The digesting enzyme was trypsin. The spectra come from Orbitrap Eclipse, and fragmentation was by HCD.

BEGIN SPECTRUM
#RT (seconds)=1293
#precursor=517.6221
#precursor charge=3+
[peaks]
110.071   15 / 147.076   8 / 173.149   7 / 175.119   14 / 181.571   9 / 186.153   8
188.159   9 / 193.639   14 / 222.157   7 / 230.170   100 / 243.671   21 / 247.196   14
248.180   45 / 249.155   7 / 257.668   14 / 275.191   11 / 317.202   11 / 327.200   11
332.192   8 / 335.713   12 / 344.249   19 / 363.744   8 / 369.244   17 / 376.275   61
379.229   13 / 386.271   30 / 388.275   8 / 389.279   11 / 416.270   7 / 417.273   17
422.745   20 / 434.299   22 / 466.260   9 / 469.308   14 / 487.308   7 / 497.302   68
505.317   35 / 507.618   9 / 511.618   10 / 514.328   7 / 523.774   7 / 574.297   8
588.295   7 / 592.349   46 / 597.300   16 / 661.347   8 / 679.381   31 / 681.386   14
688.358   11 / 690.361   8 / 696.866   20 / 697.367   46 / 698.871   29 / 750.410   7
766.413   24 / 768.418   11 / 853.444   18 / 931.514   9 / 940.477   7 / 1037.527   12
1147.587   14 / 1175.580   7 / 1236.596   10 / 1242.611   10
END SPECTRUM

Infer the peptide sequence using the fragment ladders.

Precursor neutral mass is 1549.844 Da (m/z 517.6221, charge state 3+).

In the y series, reading runs from the C-terminus and begins at water plus a proton (19.018):
y1 376.275: +357.257 = K(+229.16)
y2 505.317: +129.042 = E
y3 592.349: +87.032 = S
y4 679.381: +87.032 = S
y5 766.413: +87.032 = S
y6 853.444: +87.031 = S
y7 940.477: +87.033 = S
y8 1037.527: +97.050 = P
MH+ exceeds the last y ion by 513.32, corresponding to a gap (could be Q + R, after taking off the terminal +229.16, in either order)

Series: b; read from: N-terminus; start: a proton (1.007):
b1 386.271: +385.264 = R with the terminal +229.16
b2 514.328: +128.057 = Q
b? 1175.580: +661.252 = an unassigned stretch
Subtract the last b ion from the whole peptide (MH+, less water): 357.26 = K(+229.16)

Calculated mass 1549.847 Da; matched peptide [+229.1629]-RQPSSSSSEK[+229.1629].

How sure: 99%
Assigned peaks: 193.639 (b1^2+), 230.170 (intact tag), 249.155 (b2-NH3^2+), 257.668 (b2^2+), 376.275 (y1), 386.271 (b1), 487.308 (y2-H2O), 497.302 (b2-NH3), 505.317 (y2), 511.618 (parent-H2O^3+), 514.328 (b2), 523.774 (b8^2+), 574.297 (y9-H2O^2+), 588.295 (b9^2+), 592.349 (y3), 679.381 (y4), 681.386 (b4-NH3), 766.413 (y5), 768.418 (b5-NH3), 853.444 (y6), 940.477 (y7), 1037.527 (y8), 1147.587 (y9-H2O), 1175.580 (b9)